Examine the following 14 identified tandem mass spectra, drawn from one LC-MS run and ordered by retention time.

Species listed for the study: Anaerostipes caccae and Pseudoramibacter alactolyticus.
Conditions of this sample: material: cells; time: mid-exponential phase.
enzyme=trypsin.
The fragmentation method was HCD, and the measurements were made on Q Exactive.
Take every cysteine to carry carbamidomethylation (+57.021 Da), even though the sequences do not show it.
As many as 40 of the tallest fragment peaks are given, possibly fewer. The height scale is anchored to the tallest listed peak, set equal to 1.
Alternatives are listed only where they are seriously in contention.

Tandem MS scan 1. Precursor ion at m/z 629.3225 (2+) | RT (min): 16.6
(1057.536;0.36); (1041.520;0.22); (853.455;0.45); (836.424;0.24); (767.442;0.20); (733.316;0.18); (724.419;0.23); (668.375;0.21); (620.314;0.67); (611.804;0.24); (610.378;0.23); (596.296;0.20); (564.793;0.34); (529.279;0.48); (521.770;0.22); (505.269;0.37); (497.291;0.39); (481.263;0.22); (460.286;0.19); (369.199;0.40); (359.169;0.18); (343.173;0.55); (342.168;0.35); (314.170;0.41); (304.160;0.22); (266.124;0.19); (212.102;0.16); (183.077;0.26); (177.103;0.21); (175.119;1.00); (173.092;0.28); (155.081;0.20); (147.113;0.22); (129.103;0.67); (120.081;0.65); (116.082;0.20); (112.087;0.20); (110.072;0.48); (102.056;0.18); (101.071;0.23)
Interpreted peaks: [(175.119, "y1 +R"), (369.199, "y3 +GH"), (497.291, "y4 +K"), (610.378, "y5 +L"), (724.419, "y6 +N"), (853.455, "y7 +E"), (1057.536, "y9 +GF"), (529.279, "y9^2"), (564.793, "y10^2 +A"), (836.424, "y7-17"), (183.077, "b2-18"), (102.056, "a1"), (173.092, "a2"), (620.314, "precursor-18^2"), (110.072, "H immonium"), (112.087, "R-17 immonium"), (120.081, "F immonium")]
Leading candidate: EAGFENLKGHR
Reliability: high
Next best: -
Modified residues: none
Monoisotopic mass: 1256.6262 Da
Backbone bonds with an ion: 8 of 10
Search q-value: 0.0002
Residues whose order the peaks leave open: G3-F4, G9-H10

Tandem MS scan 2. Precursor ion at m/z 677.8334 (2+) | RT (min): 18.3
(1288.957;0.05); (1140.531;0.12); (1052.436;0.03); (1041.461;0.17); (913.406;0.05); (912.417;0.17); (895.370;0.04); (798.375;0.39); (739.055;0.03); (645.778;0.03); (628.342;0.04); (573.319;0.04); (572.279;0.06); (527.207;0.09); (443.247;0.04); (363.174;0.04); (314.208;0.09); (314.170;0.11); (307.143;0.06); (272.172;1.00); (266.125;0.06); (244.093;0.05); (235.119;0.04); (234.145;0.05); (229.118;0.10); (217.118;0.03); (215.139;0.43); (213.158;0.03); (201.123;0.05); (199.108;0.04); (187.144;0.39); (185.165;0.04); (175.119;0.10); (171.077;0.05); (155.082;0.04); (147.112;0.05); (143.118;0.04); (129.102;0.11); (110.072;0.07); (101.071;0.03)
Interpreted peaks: [(175.119, "y1 +R"), (272.172, "y2 +P"), (572.279, "y5 +AND"), (798.375, "y7 +PE"), (912.417, "y8 +N"), (1041.461, "y9 +E"), (1140.531, "y10 +V"), (215.139, "b2 +TL"), (314.208, "b3 +V"), (443.247, "b4 +E"), (187.144, "a2"), (185.165, "internal-LV-28"), (201.123, "internal-VE-28"), (213.158, "internal-LV"), (229.118, "internal-VE"), (244.093, "internal-EN"), (527.207, "internal-PEAND")]
Leading candidate: TLVENPEANDPR
Reliability: high
Next best: -
Modified residues: none
Monoisotopic mass: 1353.6525 Da
Backbone bonds with an ion: 7 of 11
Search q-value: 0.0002
Residues whose order the peaks leave open: T1-L2, P6-E7, A8-D10

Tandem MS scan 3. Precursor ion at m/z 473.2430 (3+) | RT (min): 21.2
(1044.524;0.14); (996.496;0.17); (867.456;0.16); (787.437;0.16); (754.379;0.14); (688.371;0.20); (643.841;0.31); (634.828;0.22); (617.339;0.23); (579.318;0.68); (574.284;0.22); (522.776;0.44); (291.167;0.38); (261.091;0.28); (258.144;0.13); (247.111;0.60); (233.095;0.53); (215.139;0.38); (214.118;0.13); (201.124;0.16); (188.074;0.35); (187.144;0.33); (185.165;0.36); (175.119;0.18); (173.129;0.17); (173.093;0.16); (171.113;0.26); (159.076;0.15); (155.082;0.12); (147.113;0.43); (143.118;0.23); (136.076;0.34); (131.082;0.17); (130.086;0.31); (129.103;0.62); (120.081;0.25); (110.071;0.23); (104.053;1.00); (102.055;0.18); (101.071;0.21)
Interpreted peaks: [(147.113, "y1 +K"), (291.167, "y3 +GS"), (574.284, "y6 +PAD"), (522.776, "y10^2"), (579.318, "y11^2 +L"), (643.841, "y12^2 +E"), (261.091, "b2 +ME"), (129.103, "y1-18"), (130.086, "y1-17"), (634.828, "y12-18^2"), (233.095, "a2"), (173.129, "internal-LS-28"), (201.124, "internal-LS"), (102.055, "E immonium"), (104.053, "M immonium")]
Leading candidate: MELSNLRPADGSK
Reliability: high
Next best: -
Modified residues: none
Monoisotopic mass: 1416.7031 Da
Backbone bonds with an ion: 6 of 12
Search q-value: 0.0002
Residues whose order the peaks leave open: S4-R7, P8-D10, G11-S12

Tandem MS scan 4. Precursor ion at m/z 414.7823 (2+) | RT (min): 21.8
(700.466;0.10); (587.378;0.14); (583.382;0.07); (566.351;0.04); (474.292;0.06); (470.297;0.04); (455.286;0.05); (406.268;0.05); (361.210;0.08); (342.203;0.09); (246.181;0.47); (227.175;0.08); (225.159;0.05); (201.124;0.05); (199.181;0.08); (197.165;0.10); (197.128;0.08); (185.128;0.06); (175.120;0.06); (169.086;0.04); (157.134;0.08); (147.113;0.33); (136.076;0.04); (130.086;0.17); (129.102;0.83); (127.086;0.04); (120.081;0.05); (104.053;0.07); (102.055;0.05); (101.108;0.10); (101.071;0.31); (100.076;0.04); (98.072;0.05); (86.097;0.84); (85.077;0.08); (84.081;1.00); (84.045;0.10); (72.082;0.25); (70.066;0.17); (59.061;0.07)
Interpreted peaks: [(147.113, "y1 +K"), (246.181, "y2 +V"), (361.210, "y3 +D"), (474.292, "y4 +I"), (587.378, "y5 +L"), (700.466, "y6 +L"), (583.382, "b5"), (129.102, "y1-18"), (130.086, "y1-17"), (225.159, "b2-17"), (566.351, "b5-17"), (101.108, "a1"), (406.268, "precursor-17^2"), (199.181, "internal-LL-28"), (227.175, "internal-LL"), (342.203, "internal-LID"), (455.286, "internal-LLID"), (72.082, "V immonium"), (84.081, "K-17 immonium"), (86.097, "L/I immonium")]
Leading candidate: KLLIDVK
Reliability: high
Next best: -
Modified residues: none
Monoisotopic mass: 827.5480 Da
Backbone bonds with an ion: 6 of 6
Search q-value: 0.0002
Residues whose order the peaks leave open: none

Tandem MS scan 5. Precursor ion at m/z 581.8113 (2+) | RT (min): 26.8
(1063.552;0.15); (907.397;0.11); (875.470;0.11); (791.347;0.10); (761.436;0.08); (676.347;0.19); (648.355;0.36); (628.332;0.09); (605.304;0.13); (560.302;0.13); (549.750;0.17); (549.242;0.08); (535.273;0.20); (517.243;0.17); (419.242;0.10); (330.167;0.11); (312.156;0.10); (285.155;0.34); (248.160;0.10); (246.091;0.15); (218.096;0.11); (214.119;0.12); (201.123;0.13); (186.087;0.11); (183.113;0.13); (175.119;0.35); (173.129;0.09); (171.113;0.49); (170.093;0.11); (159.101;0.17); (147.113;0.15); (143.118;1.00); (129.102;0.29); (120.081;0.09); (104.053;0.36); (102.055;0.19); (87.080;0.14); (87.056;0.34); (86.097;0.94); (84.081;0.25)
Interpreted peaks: [(147.113, "y1 +K"), (248.160, "y2 +T"), (535.273, "y5 +TGE"), (648.355, "y6 +I"), (761.436, "y7 +I"), (875.470, "y8 +N"), (1063.552, "y10 +GM"), (129.102, "a2"), (84.081, "K-17 immonium"), (86.097, "L/I immonium"), (87.056, "N immonium"), (102.055, "E immonium"), (104.053, "M immonium")]
Leading candidate: VGMNIITGETK
Reliability: high
Next best: -
Modified residues: none
Monoisotopic mass: 1161.6064 Da
Backbone bonds with an ion: 7 of 10
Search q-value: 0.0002
Residues whose order the peaks leave open: G2-M3, T7-E9

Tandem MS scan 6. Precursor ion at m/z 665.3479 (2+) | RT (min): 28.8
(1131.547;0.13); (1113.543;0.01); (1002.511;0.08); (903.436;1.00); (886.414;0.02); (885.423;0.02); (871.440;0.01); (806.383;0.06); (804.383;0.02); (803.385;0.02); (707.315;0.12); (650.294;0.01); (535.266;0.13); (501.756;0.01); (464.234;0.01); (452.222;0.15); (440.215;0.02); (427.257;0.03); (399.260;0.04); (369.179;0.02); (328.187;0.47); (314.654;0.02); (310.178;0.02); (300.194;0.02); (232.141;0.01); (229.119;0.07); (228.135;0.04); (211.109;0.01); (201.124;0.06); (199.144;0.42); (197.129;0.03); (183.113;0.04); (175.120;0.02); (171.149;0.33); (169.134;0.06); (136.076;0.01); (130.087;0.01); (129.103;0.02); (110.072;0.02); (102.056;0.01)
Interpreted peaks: [(175.120, "y1 +R"), (232.141, "y2 +G"), (464.234, "y4 +MT"), (535.266, "y5 +A"), (650.294, "y6 +D"), (707.315, "y7 +G"), (806.383, "y8 +V"), (903.436, "y9 +P"), (452.222, "y9^2"), (1002.511, "y10 +V"), (501.756, "y10^2"), (1131.547, "y11 +E"), (199.144, "b2 +VV"), (328.187, "b3 +E"), (427.257, "b4 +V"), (885.423, "y9-18"), (886.414, "y9-17"), (1113.543, "y11-18"), (310.178, "b3-18"), (171.149, "a2"), (300.194, "a3"), (399.260, "a4"), (169.134, "internal-VP-28"), (197.129, "internal-VP"), (201.124, "internal-VE-28"), (211.109, "internal-VE-18"), (229.119, "internal-VE"), (369.179, "internal-PVGD"), (440.215, "internal-PVGDA"), (102.056, "E immonium")]
Leading candidate: VVEVPVGDAMTGR
Reliability: high
Next best: -
Modified residues: none
Monoisotopic mass: 1328.6758 Da
Backbone bonds with an ion: 10 of 12
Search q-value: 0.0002
Residues whose order the peaks leave open: M10-T11

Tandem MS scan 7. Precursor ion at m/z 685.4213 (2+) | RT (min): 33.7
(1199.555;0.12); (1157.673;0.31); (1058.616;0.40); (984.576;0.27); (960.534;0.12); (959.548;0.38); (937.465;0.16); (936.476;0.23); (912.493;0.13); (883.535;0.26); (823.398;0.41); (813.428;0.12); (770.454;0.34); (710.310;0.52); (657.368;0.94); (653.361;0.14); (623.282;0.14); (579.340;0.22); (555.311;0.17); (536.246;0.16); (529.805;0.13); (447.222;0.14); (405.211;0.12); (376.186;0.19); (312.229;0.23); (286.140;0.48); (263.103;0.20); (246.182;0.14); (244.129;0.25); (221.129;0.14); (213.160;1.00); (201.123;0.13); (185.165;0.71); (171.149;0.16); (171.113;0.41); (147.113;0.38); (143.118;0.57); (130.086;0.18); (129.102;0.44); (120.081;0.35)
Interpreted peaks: [(147.113, "y1 +K"), (246.182, "y2 +V"), (959.548, "y8"), (1058.616, "y9 +V"), (529.805, "y9^2"), (1157.673, "y10 +V"), (579.340, "y10^2"), (213.160, "b2 +VL"), (312.229, "b3 +V"), (129.102, "y1-18"), (130.086, "y1-17"), (185.165, "a2")]
Leading candidate: VLVVDDEKLIVK
Reliability: fairly high
Next best: -
Modified residues: none
Monoisotopic mass: 1368.8228 Da
Backbone bonds with an ion: 5 of 11
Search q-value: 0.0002
Residues whose order the peaks leave open: V1-L2, D5-I10
Looks chimeric with: AVDFLISSCQTK [z=2] - b2 171.113, b3 286.140, y4 536.246, y5 623.282, y6 710.310, y7 823.398, y8 936.476

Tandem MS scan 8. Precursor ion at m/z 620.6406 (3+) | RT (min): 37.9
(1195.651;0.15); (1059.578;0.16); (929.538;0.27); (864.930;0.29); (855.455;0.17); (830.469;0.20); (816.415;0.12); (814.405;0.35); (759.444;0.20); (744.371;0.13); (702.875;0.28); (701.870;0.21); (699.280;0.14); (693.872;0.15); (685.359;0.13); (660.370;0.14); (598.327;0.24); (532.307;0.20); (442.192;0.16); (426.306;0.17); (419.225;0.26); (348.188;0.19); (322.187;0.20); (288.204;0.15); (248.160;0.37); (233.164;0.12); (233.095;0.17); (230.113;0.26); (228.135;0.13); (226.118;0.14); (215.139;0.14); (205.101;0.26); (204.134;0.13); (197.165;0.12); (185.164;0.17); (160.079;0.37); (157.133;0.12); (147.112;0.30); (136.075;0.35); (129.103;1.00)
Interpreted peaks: [(147.112, "y1 +K"), (204.134, "y2 +G"), (348.188, "y4 +GS"), (419.225, "y5 +A"), (532.307, "y6 +I"), (660.370, "y7 +Q"), (759.444, "y8 +V"), (830.469, "y9 +A"), (929.538, "y10 +V"), (1195.651, "y12 +HE"), (598.327, "y12^2"), (814.405, "y16^2"), (864.930, "y17^2 +T"), (233.095, "b2 +MT"), (129.103, "y1-18"), (205.101, "a2")]
Leading candidate: MTMETAHEVAVQIAGSGK
Reliability: high
Next best: -
Modified residues: none
Monoisotopic mass: 1858.8917 Da
Backbone bonds with an ion: 12 of 17
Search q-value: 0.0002
Residues whose order the peaks leave open: M3-A6, H7-E8, G15-S16

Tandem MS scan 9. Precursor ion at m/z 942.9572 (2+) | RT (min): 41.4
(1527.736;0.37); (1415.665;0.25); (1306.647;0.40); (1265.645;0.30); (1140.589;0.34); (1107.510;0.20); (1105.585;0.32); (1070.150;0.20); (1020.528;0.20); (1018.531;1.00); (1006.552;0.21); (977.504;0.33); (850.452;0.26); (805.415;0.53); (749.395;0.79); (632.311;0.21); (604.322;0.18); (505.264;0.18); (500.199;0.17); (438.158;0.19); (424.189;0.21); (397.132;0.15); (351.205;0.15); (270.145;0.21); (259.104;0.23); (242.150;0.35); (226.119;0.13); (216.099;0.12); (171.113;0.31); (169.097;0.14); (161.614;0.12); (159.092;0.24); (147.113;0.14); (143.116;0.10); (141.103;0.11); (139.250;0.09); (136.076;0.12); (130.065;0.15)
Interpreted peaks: [(147.113, "y1 +K"), (505.264, "y5"), (1006.552, "y10"), (1265.645, "y12 +CV"), (1527.736, "y14 +DF"), (259.104, "b3 +SGN")]
Leading candidate: SGNVDFCVSTTLVSGDVK
Reliability: fairly high
Next best: -
Modified residues: only the fixed ones
Monoisotopic mass: 1883.8935 Da
Backbone bonds with an ion: 6 of 17
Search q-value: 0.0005
Residues whose order the peaks leave open: S1-N3, D5-F6, C7-V8, S9-V13, S14-V17

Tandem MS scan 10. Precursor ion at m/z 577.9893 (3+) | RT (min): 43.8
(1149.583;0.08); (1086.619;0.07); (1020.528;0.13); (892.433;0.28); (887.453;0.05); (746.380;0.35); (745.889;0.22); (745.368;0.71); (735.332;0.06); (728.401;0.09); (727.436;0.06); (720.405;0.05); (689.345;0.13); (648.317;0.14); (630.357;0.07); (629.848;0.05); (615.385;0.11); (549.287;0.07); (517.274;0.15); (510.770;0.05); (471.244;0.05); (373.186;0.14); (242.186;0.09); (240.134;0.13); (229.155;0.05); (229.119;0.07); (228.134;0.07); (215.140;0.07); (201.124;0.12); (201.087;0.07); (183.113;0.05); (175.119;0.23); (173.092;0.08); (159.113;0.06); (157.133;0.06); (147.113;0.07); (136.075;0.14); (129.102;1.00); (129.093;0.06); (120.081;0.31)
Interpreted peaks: [(175.119, "y1 +R"), (517.274, "y4 +NLD"), (648.317, "y5 +M"), (745.368, "y6 +P"), (373.186, "y6^2"), (892.433, "y7 +F"), (1020.528, "y8 +K"), (510.770, "y8^2"), (1149.583, "y9 +E"), (689.345, "y11^2 +DI"), (745.889, "y12^2 +L"), (242.186, "b2 +LK"), (201.124, "internal-LD-28"), (228.134, "internal-NL"), (229.119, "internal-LD"), (471.244, "internal-LDIE"), (120.081, "F immonium")]
Leading candidate: LKLDIEKFPMNLDR
Reliability: high
Next best: -
Modified residues: none
Monoisotopic mass: 1730.9389 Da
Backbone bonds with an ion: 9 of 13
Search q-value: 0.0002
Residues whose order the peaks leave open: L1-K2, D4-I5, N11-D13

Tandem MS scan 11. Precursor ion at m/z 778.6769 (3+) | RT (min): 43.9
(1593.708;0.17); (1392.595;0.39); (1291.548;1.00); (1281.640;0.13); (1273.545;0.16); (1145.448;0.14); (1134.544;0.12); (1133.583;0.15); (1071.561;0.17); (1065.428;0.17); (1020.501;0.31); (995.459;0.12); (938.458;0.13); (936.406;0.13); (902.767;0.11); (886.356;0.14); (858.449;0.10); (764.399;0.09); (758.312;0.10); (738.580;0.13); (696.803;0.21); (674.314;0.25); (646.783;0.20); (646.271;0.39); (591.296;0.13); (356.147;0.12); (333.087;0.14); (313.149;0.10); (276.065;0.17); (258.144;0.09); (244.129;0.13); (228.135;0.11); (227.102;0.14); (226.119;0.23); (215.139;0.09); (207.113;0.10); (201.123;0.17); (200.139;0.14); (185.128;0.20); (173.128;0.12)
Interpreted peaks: [(674.314, "y5"), (936.406, "y7 +FD"), (1065.428, "y8 +E"), (1291.548, "y10 +PE"), (646.271, "y10^2"), (1392.595, "y11 +T"), (696.803, "y11^2"), (185.128, "b2 +AL"), (258.144, "y2-17"), (1273.545, "y10-18"), (173.128, "internal-SL-28"), (201.123, "internal-SL"), (215.139, "internal-LT"), (226.119, "internal-PQ"), (227.102, "internal-PE"), (276.065, "internal-CD"), (313.149, "internal-PQS"), (333.087, "internal-CDG"), (356.147, "internal-PEE")]
Leading candidate: ALCDGPQSLTPEEFDHMMQK
Reliability: fairly high
Next best: -
Modified residues: only the fixed ones
Monoisotopic mass: 2333.0126 Da
Backbone bonds with an ion: 6 of 19
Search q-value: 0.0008
Residues whose order the peaks leave open: A1-L2, C3-L9, P11-E12, F14-D15, H16-K20

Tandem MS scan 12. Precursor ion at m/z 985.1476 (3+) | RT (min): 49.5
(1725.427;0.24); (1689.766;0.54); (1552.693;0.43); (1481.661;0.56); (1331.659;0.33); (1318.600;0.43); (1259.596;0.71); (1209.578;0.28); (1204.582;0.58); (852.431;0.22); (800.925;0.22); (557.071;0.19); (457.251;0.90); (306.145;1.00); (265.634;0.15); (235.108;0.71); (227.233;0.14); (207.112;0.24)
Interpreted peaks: [(457.251, "y4"), (1318.600, "y12"), (1481.661, "y13 +Y"), (1552.693, "y14 +A"), (1689.766, "y15 +H"), (235.108, "b2 +YA"), (306.145, "b3 +A"), (1259.596, "y23-17^2"), (207.112, "a2")]
Leading candidate: YAAIQSGIM[Oxidation]LTVHAYTGDQMTLDGPQR
Reliability: fairly high
Next best: -
Modified residues: oxidation on M9
Monoisotopic mass: 2952.4110 Da
Backbone bonds with an ion: 7 of 26
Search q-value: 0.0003
Residues whose order the peaks leave open: Y1-A2, I4-V12, T16-D23, G24-R27

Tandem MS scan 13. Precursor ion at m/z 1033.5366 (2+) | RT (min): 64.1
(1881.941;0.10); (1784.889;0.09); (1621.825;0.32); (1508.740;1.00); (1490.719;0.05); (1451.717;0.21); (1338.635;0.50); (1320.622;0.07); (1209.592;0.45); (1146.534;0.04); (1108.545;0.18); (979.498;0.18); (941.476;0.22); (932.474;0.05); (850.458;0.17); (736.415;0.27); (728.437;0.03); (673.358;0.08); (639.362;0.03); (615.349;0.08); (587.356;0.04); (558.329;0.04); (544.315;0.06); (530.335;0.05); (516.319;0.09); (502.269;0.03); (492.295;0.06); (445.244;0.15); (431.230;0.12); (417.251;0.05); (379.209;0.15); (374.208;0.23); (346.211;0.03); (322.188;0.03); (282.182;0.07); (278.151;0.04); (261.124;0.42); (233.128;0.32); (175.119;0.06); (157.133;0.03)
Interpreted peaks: [(175.119, "y1 +R"), (322.188, "y2 +F"), (379.209, "y3 +G"), (492.295, "y4 +L"), (639.362, "y5 +F"), (736.415, "y6 +P"), (850.458, "y7 +N"), (979.498, "y8 +E"), (1108.545, "y9 +E"), (1209.592, "y10 +T"), (1338.635, "y11 +E"), (1451.717, "y12 +L"), (1508.740, "y13 +G"), (1621.825, "y14 +L"), (1784.889, "y15 +Y"), (1881.941, "y16 +P"), (941.476, "y16^2"), (282.182, "b3 +ALP"), (445.244, "b4 +Y"), (558.329, "b5 +L"), (615.349, "b6 +G"), (728.437, "b7 +L"), (1320.622, "y11-18"), (1490.719, "y13-18"), (932.474, "y16-18^2"), (157.133, "a2"), (417.251, "a4"), (530.335, "a5"), (587.356, "a6"), (233.128, "internal-PY-28"), (261.124, "internal-PY"), (374.208, "internal-LPY"), (431.230, "internal-PYLG"), (544.315, "internal-PYLGL"), (673.358, "internal-PYLGLE")]
Leading candidate: ALPYLGLETEENPFLGFR
Reliability: high
Next best: -
Modified residues: none
Monoisotopic mass: 2065.0520 Da
Backbone bonds with an ion: 16 of 17
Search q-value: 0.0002
Residues whose order the peaks leave open: A1-L2

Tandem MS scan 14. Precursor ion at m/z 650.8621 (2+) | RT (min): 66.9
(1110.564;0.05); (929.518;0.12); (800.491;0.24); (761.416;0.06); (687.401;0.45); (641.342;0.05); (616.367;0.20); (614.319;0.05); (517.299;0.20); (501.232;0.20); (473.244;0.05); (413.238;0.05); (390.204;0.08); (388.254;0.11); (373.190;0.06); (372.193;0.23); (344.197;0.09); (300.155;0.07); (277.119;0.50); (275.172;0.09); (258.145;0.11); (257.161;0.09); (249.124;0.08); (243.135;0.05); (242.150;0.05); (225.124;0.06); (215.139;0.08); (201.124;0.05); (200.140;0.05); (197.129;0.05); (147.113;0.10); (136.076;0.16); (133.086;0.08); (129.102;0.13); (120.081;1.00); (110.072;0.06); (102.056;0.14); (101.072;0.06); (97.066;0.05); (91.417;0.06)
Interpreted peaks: [(147.113, "y1 +K"), (275.172, "y2 +Q"), (388.254, "y3 +L"), (517.299, "y4 +E"), (616.367, "y5 +V"), (687.401, "y6 +A"), (800.491, "y7 +L"), (929.518, "y8 +E"), (225.124, "b2 +[Gln->pyro-Glu]-QL"), (372.193, "b3 +F"), (501.232, "b4 +E"), (614.319, "b5 +L"), (129.102, "y1-18"), (257.161, "y2-18"), (258.145, "y2-17"), (197.129, "a2"), (344.197, "a3"), (473.244, "a4"), (215.139, "internal-EL-28"), (242.150, "internal-LQ"), (243.135, "internal-EL"), (249.124, "internal-FE-28"), (277.119, "internal-FE"), (300.155, "internal-AVE"), (390.204, "internal-LFE"), (413.238, "internal-ELAV"), (101.072, "Q immonium"), (102.056, "E immonium"), (120.081, "F immonium")]
Leading candidate: [Gln->pyro-Glu]-QLFELAVELQK
Reliability: high
Next best: -
Modified residues: cyclisation to pyroglutamate on the N-terminus
Monoisotopic mass: 1299.7075 Da
Backbone bonds with an ion: 9 of 10
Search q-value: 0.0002
Residues whose order the peaks leave open: Q1-L2